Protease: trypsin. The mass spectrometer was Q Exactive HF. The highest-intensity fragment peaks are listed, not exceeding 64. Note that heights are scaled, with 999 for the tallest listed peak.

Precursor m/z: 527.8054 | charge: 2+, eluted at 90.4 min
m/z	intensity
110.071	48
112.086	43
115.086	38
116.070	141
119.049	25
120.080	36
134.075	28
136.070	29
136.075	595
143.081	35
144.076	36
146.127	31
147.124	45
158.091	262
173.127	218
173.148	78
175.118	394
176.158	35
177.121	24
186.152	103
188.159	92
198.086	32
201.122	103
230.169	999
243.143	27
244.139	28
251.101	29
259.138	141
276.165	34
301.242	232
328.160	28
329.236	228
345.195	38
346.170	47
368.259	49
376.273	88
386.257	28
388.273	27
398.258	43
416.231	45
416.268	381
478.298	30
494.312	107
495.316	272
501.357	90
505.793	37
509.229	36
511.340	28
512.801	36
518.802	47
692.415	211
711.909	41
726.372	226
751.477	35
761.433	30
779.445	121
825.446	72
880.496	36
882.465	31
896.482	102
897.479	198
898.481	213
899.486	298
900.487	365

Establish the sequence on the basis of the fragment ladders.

At charge 2+, a precursor m/z of 527.8054 gives a neutral mass of 1053.596 Da.

Series: y; read from: C-terminus; start: water plus a proton (19.018):
y1 175.118: +156.100 = R
y2 276.165: +101.047 = T
y? 726.372: +450.207 = a gap of unknown composition
From the last y ion up to MH+: 328.23 = V with the terminal +229.16

b ions, from the N-terminus, starting at a proton (1.007):
b1 329.236: +328.229 = V with the terminal +229.16
b2 416.268: +87.032 = S
b4 692.415: +276.147 = a gap that may be L/I + Y (this step gives no order)
b5 779.445: +87.030 = S
b6 880.496: +101.051 = T
Difference between MH+ less water and the last b ion: 156.10 = R

Partial sequence: [TMT6plex]-VS[276.147 Da]STR.

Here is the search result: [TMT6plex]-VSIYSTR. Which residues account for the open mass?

IY weighs 276.147, for the gap of 276.147.
Its calculated mass is 1053.602 Da, and the precursor gives 1053.596.

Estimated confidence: probable
Ion assignments: 112.086 [imm(R-NH3)], 136.075 [imm(Y)], 158.091 [y1-NH3], 173.127 [SI-CO internal], 175.118 [y1], 201.122 [SI internal], 230.169 [tag ion], 251.101 [YS internal], 259.138 [y2-NH3], 276.165 [y2], 301.242 [a1], 329.236 [b1], 346.170 [y3-NH3], 388.273 [a2], 398.258 [b2-H2O], 416.268 [b2], 501.357 [a3], 509.229 [y4-NH3], 511.340 [b3-H2O], 518.802 [prec-H2O++], 692.415 [b4], 726.372 [y6], 761.433 [b5-H2O], 779.445 [b5], 880.496 [b6]